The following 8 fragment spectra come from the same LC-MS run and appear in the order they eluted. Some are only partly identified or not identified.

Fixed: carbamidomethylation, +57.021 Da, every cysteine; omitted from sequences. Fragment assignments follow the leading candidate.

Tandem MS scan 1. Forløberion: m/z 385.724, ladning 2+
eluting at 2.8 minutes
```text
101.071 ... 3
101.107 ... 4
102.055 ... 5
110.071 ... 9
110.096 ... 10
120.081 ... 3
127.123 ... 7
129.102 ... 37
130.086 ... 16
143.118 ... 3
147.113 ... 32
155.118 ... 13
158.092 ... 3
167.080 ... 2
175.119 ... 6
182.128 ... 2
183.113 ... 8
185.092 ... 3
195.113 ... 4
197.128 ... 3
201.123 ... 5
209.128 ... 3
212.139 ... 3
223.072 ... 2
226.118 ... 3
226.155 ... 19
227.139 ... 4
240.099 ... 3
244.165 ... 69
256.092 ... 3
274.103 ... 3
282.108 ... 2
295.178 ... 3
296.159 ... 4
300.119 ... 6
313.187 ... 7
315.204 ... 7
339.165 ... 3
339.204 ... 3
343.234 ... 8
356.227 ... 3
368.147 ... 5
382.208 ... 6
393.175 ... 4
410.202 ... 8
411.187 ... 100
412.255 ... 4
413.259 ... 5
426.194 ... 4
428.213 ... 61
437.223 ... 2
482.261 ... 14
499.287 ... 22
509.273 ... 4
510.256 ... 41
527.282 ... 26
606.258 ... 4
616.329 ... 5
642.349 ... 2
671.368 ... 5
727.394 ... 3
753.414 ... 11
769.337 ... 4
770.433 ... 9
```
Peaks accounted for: nothing assigned
First choice: not identified

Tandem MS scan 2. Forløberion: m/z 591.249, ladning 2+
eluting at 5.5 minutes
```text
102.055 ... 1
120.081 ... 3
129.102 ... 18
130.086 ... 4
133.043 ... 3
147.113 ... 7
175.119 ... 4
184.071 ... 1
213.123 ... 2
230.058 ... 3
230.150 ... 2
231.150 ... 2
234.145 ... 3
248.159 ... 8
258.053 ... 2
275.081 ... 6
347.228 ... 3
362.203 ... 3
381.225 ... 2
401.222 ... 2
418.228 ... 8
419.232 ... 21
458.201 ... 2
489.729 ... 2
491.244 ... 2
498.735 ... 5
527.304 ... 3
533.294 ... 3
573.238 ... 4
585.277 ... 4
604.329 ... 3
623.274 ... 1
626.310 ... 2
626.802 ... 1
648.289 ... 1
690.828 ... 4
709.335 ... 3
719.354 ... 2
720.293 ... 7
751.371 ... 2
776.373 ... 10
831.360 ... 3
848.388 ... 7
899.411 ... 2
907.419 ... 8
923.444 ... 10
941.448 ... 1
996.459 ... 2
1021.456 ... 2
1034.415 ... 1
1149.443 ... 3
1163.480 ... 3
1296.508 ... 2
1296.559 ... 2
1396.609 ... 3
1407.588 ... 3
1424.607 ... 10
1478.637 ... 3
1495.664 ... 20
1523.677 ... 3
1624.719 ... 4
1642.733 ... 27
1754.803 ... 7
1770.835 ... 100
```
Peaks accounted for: nothing assigned
First choice: unidentified

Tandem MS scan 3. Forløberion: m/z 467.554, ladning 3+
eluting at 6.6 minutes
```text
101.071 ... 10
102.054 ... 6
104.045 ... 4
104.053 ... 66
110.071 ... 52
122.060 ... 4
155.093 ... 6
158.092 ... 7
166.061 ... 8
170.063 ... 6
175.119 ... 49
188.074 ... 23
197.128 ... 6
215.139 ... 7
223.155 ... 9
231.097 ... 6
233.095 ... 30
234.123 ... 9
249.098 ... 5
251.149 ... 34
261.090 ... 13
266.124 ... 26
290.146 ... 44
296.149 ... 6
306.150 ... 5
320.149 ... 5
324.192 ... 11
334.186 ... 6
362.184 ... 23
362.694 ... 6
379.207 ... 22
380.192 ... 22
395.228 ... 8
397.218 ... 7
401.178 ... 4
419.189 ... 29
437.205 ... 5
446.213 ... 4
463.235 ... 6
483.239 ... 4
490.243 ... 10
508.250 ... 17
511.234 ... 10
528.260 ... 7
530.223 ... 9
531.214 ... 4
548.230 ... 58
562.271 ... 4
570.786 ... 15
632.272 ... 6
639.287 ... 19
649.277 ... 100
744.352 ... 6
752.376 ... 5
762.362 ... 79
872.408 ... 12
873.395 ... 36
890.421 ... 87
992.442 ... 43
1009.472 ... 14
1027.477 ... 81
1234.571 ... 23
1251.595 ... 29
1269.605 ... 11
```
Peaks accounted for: y1 175.119 | y2 290.146 | y3 419.189 | y4 548.230 | y5 649.277 | y6 762.362 | y7 890.421 | y8 1027.477 | y9^2 570.786 | y10 1269.605 | b2 261.090 | b4 511.234 | b5 639.287 | b5^2 320.149 | b6 752.376 | y1-NH3 158.092 | y3-H2O 401.178 | y4-H2O 530.223 | y6-H2O 744.352 | y7-H2O 872.408 | y7-NH3 873.395 | y7-NH3^2 437.205 | y8-H2O 1009.472 | y9-NH3^2 562.271 | y10-H2O 1251.595 | a2 233.095 | a4 483.239 | internal LT-H2O 197.128 | internal LT 215.139 | internal LH-CO 223.155 | internal TE 231.097 | internal LH 251.149 | internal HQ 266.124 | internal ELH-H2O 362.184 | internal LHQ 379.207 | internal ELH 380.192 | internal ELHQ 508.250 | Q immonium 101.071 | E immonium 102.054 | M immonium 104.053 | H immonium 110.071
First choice: MELHQLTEEDR (99%)
Theoretical neutral mass: 1399.6402 Da
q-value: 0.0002

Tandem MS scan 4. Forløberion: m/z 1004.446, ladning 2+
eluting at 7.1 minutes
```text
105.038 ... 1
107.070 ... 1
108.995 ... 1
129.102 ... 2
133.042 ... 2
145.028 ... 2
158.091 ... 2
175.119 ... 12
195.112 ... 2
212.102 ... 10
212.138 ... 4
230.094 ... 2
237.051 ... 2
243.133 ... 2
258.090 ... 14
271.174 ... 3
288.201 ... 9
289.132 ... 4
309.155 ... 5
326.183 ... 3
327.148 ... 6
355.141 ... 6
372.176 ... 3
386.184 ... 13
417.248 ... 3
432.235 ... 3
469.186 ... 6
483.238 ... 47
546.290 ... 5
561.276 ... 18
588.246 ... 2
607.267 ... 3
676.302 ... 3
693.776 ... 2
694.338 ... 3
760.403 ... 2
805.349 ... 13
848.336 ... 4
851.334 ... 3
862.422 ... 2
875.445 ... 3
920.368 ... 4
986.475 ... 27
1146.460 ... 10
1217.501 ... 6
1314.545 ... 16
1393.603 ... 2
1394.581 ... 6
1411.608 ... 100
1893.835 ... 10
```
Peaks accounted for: y1 175.119 | y3 432.235 | y4 561.276 | y5 676.302 | y6 805.349 | y7 920.368 | y9 1146.460 | y10 1217.501 | y11 1314.545 | y12 1411.608 | y16 1893.835 | b3 212.102 | b4 309.155 | b5 469.186 | b7 694.338 | b9 862.422 | y1-NH3 158.091 | y12-H2O 1393.603 | y12-NH3 1394.581 | internal PP 195.112 | internal PC-CO 230.094 | internal PC 258.090 | internal CK 289.132 | internal PPC 355.141 | internal PCK 386.184 | internal PPCK 483.238 | internal PPAPED 607.267 | C(cam) immonium 133.042
First choice: GGPPCKPPAPEDEDEAWR (99%)
Theoretical neutral mass: 2006.8792 Da
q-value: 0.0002

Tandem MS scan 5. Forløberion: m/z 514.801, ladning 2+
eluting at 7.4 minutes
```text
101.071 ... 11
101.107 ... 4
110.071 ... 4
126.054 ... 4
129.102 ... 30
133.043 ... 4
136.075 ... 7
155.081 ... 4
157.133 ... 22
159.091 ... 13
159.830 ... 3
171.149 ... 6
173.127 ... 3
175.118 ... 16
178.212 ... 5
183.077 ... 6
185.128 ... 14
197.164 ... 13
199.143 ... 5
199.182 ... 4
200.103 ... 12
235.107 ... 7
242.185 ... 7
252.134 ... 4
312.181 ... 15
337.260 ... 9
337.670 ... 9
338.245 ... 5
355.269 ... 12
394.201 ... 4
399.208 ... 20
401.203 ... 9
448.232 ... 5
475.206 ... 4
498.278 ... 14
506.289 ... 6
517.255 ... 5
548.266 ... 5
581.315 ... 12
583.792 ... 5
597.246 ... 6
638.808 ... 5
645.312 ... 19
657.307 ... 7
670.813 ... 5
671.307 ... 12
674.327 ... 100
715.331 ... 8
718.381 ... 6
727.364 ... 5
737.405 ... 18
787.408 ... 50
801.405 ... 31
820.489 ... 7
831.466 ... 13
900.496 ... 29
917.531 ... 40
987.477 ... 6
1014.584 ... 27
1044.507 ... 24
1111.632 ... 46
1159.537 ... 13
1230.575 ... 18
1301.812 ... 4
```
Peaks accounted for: y1 175.118 | y5 674.327 | y5^2 337.670 | y6 787.408 | y7 900.496 | b2 242.185 | b3 355.269 | y5-NH3 657.307 | b3-H2O 337.260 | b3-NH3 338.245 | a1 101.107 | p-NH3^2 506.289 | C(cam) immonium 133.043
First choice: KLLECLPR (55%)

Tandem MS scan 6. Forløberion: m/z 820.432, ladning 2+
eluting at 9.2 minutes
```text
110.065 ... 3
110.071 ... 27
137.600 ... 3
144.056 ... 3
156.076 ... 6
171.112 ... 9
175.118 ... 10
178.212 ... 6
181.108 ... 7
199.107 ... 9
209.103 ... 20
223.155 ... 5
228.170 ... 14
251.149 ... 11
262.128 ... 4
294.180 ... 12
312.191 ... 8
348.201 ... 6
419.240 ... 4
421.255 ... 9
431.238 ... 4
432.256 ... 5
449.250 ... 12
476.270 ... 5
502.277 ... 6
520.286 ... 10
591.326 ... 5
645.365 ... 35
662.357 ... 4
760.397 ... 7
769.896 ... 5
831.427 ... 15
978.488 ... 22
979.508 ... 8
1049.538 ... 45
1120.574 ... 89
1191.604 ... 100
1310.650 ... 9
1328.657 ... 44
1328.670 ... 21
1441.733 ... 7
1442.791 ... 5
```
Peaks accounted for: y1 175.118 | y4 432.256 | y6 645.365 | y7 760.397 | y8 831.427 | y9 978.488 | y10 1049.538 | y11 1120.574 | y12 1191.604 | y13 1328.670 | y14 1441.733 | y15^2 769.896 | b2 199.107 | b3 312.191 | b4 449.250 | b5 520.286 | b6 591.326 | b7 662.357 | y13-H2O 1310.650 | b3-H2O 294.180 | b4-H2O 431.238 | b5-H2O 502.277 | a2 171.112 | a4 421.255 | internal HA-CO 181.108 | internal HA 209.103 | internal LH-CO 223.155 | internal LH 251.149 | internal PLH 348.201 | internal PLHA 419.240 | H immonium 110.071
First choice: TPLHAAAFADNVSGLR (99%)
Theoretical neutral mass: 1638.8478 Da
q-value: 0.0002

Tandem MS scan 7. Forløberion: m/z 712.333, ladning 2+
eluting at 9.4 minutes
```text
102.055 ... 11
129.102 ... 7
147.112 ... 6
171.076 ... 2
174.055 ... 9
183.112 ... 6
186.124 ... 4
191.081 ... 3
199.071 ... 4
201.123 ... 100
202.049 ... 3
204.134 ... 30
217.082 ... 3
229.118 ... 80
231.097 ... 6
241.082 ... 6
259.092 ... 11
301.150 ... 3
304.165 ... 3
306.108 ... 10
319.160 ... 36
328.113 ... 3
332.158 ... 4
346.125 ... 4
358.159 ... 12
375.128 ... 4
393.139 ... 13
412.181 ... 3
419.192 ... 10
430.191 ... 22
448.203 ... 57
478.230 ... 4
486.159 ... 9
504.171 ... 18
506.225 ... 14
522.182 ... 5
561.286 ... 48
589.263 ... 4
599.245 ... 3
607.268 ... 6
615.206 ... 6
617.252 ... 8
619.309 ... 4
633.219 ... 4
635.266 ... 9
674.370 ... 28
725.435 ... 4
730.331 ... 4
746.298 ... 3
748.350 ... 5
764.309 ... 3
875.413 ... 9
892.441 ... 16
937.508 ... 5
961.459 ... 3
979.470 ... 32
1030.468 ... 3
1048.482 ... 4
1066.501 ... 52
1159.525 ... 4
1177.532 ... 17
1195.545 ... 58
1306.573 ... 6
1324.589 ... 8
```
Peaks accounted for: nothing assigned
First choice: no reliable match

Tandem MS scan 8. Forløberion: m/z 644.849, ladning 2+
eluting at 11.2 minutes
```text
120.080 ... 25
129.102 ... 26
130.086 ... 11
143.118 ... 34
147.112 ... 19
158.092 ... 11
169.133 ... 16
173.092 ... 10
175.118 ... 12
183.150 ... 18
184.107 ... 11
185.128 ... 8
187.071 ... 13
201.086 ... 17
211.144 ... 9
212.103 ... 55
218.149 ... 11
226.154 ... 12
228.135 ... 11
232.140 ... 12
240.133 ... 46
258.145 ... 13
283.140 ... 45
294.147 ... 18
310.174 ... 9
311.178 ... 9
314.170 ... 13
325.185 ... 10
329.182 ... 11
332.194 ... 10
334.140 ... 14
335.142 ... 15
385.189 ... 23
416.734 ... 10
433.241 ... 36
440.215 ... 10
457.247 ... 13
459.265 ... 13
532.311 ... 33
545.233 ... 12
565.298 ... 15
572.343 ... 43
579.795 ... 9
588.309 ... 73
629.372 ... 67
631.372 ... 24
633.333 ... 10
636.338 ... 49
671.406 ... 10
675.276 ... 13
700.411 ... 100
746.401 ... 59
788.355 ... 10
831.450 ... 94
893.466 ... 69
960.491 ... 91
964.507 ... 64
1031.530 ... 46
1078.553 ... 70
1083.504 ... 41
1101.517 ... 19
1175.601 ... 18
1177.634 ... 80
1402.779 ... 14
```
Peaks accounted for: y1 147.112 | y2 218.149 | y3 332.194 | y4 433.241 | y5 532.311 | y6 631.372 | y7 746.401 | y8 893.466 | y9 964.507 | y10 1078.553 | y11 1175.601 | y11^2 588.309 | b2 211.144 | b3 325.185 | y1-H2O 129.102 | y1-NH3 130.086 | y11-NH3^2 579.795 | a2 183.150 | p-NH3^2 636.338 | internal PNA 283.140 | internal DVV 314.170 | internal AFD 334.140 | internal PNAFD 545.233 | F immonium 120.080
First choice: IPNAFDVVTNAK (99%)
Theoretical neutral mass: 1287.6823 Da
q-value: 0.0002

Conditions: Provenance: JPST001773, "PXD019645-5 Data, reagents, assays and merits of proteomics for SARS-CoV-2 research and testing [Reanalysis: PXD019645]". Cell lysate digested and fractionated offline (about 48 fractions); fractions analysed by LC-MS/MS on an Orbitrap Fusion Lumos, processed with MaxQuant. Proteolysis: trypsin. What were the spectra measured on? Orbitrap Fusion Lumos.